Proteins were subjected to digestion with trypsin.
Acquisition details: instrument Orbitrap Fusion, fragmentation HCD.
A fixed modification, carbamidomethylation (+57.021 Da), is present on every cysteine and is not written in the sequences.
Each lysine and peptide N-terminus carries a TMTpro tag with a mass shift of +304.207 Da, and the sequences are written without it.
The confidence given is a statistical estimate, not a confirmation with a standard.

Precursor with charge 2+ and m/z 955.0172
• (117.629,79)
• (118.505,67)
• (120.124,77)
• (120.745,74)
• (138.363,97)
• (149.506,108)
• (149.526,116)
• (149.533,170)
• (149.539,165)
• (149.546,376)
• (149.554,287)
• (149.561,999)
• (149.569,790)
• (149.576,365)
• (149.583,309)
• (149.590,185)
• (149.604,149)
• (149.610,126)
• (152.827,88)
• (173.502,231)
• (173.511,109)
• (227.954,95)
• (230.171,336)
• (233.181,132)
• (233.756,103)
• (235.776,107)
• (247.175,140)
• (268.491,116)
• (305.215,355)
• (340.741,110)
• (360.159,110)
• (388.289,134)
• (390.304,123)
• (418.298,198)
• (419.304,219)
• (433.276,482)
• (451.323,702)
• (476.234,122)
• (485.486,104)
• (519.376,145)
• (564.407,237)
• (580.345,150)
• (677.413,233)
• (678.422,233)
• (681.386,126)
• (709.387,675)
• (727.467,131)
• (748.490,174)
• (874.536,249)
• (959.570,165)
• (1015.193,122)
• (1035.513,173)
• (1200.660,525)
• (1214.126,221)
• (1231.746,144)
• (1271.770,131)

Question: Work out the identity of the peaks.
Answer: y1 +K at 451.323, y2 +L at 564.407, y3 +Y at 727.467, y4 +F at 874.536, y7 +PND at 1200.660, b1 +Q at 433.276, b2 +F at 580.345, b3 +E at 709.387, b6 +PND at 1035.513, a3 at 681.386, cleaved tag at 305.215

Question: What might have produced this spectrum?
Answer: QFEPNDFYLK
Estimated confidence: very high, 99%